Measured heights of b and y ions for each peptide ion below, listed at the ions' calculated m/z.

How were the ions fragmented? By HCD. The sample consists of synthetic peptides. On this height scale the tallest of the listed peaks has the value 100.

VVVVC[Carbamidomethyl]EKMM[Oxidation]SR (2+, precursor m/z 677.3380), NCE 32
175.119 14 y_1
199.144 100 b_2
262.151 3 y_2
298.213 57 b_3
397.281 5 b_4
409.186 3 y_3
479.201 30 y_7 2+
528.735 43 y_8 2+
540.227 15 y_4
546.766 9 b_9 2+
578.270 65 y_9 2+
627.804 20 y_10 2+
668.322 27 y_5
797.364 18 y_6
814.449 2 b_7
945.490 2 b_8
957.395 53 y_7
1056.464 43 y_8
1092.525 12 b_9
1155.532 30 y_9

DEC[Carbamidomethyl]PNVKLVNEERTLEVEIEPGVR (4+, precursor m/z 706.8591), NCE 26
175.119 5 y_1
214.634 17 y_4 2+
245.077 21 b_2
279.156 1 y_5 2+
331.209 4 y_3
335.698 4 y_6 2+
400.219 1 y_7 2+
405.107 23 b_3
428.262 75 y_4
449.753 2 y_8 2+
478.729 3 b_8 2+
528.263 1 b_9 2+
557.304 29 y_5
642.979 6 b_16 3+
670.388 24 y_6
704.055 4 y_18 3+
715.272 4 b_6
719.016 5 b_18 3+
763.912 4 y_13 2+
775.092 3 y_20 3+
799.431 13 y_7
807.443 100 y_21 3+
828.434 5 y_14 2+
860.786 42 y_22 3+
885.455 17 y_15 2+
898.499 3 y_8
899.444 3 b_15 2+
934.989 4 y_16 2+
956.451 8 b_8
963.965 23 b_16 2+
991.531 3 y_17 2+
1013.499 13 b_17 2+
1055.579 2 y_18 2+
1078.020 32 b_18 2+
1134.562 4 b_19 2+
1199.084 2 b_20 2+

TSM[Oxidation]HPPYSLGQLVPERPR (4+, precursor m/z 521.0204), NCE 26
175.119 1 y_1
189.087 7 b_2
214.640 1 y_3 2+
272.172 1 y_2
327.688 6 y_5 2+
332.198 1 y_8 3+
334.147 2 b_6 2+
351.205 2 y_9 3+
377.222 6 y_6 2+
388.900 3 y_10 3+
415.679 4 b_7 2+
417.910 2 y_11 3+
428.273 1 y_3
433.764 14 y_7 2+
459.195 6 b_8 2+
473.181 7 b_4
497.793 19 y_8 2+
504.616 2 y_13 3+
515.737 3 b_9 2+
526.304 100 y_9 2+
536.967 28 y_14 3+
544.247 2 b_10 2+
570.234 1 b_5
582.653 6 y_15 3+
582.846 22 y_10 2+
608.277 2 b_11 2+
626.362 41 y_11 2+
631.665 19 y_16 3+
654.368 11 y_5
660.676 26 y_17 3+
664.819 1 b_12 2+
707.894 5 y_12 2+
756.420 6 y_13 2+
804.946 19 y_14 2+
830.350 4 b_7
873.476 1 y_15 2+
917.382 8 b_8
1030.466 1 b_9
1087.488 1 b_10

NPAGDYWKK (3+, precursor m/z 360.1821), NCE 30
138.108 1 y_2 2+
147.113 62 y_1
212.103 10 b_2
231.147 12 y_3 2+
275.208 67 y_2
283.140 4 b_3
312.679 100 y_4 2+
340.162 1 b_4
370.192 30 y_5 2+
398.703 38 y_6 2+
434.222 37 y_7 2+
455.188 2 b_5
461.287 69 y_3
482.748 11 y_8 2+
624.350 26 y_4
739.377 14 y_5
796.399 25 y_6
867.436 17 y_7

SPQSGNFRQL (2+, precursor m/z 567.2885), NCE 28
132.102 4 y_1
185.092 22 b_2
260.160 3 y_2
313.151 12 b_3
400.183 9 b_4
416.262 10 y_3
437.712 3 b_8 2+
475.246 15 y_8 2+
501.741 10 b_9 2+
523.773 76 y_9 2+
563.330 10 y_4
677.373 8 y_5
734.394 40 y_6
821.426 100 y_7
874.417 6 b_8
949.485 54 y_8

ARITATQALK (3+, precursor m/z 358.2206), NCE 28
147.113 100 y_1
221.642 5 b_4 2+
228.146 15 b_2
257.161 3 b_5 2+
260.197 19 y_2
280.674 4 y_5 2+
331.234 28 y_3
442.277 56 b_4
459.293 21 y_4
513.314 54 b_5
560.340 21 y_5
614.362 10 b_6
631.377 7 y_6

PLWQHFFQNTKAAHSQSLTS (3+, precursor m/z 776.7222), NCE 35
106.050 3 y_1
207.098 50 y_2
211.144 100 b_2
331.674 18 b_5 2+
397.223 30 b_3
405.208 20 b_6 2+
525.282 40 b_4
542.772 10 b_8 2+
599.793 7 b_9 2+
622.304 12 y_6
662.341 53 b_5
759.363 16 y_7
760.379 9 y_14 2+
809.409 33 b_6
853.931 7 b_14 2+
901.437 7 y_9
956.478 31 b_7
961.476 9 b_16 2+
1084.536 15 b_8
1198.579 9 b_9

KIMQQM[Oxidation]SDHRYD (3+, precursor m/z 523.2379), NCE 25
134.045 4 y_1
242.186 9 b_2
295.638 11 y_4 2+
373.227 3 b_3
388.693 3 b_6 2+
396.667 4 y_6 2+
453.209 9 y_3
534.214 5 y_8 2+
590.268 10 y_4
598.243 10 y_9 2+
629.344 5 b_5
636.303 5 b_10 2+
663.764 100 y_10 2+
705.295 5 y_5
720.306 86 y_11 2+
792.327 6 y_6
978.438 4 b_8

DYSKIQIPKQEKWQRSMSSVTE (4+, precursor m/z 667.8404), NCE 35
148.060 98 y_1
249.108 100 y_2
279.098 20 b_2
366.130 7 b_3
494.225 8 b_4
601.332 3 b_10 2+
607.309 20 b_5
643.683 2 b_15 3+
716.374 2 b_17 3+
729.901 5 b_12 2+
735.367 16 b_6
745.384 12 b_18 3+
774.395 25 b_19 3+
807.418 5 b_20 3+
848.451 17 b_7
1152.112 6 y_19 2+
1161.089 8 b_19 2+

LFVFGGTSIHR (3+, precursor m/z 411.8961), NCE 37
156.593 2 y_2 2+
175.119 46 y_1
213.135 1 y_3 2+
256.651 3 y_4 2+
261.160 26 b_2
307.174 3 y_5 2+
312.178 26 y_2
335.685 3 y_6 2+
360.228 1 b_3
364.196 4 y_7 2+
425.262 13 y_3
437.730 3 y_8 2+
512.294 29 y_4
613.342 10 y_5
670.363 24 y_6
727.385 100 y_7
874.453 38 y_8
973.521 1 y_9

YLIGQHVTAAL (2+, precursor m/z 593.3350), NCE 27
132.102 38 y_1
203.139 38 y_2
274.176 6 y_3
277.155 100 b_2
375.224 4 y_4
390.239 7 b_3
406.227 1 b_7 2+
447.260 1 b_4
455.261 13 y_9 2+
456.751 6 b_8 2+
474.292 1 y_5
492.269 16 b_9 2+
511.803 2 y_10 2+
527.788 10 b_10 2+
575.319 2 b_5
611.351 8 y_6
712.378 7 b_6
739.410 3 y_7
796.431 53 y_8
811.446 13 b_7
909.515 98 y_9
912.494 18 b_8
983.531 35 b_9
1022.599 11 y_10
1054.568 43 b_10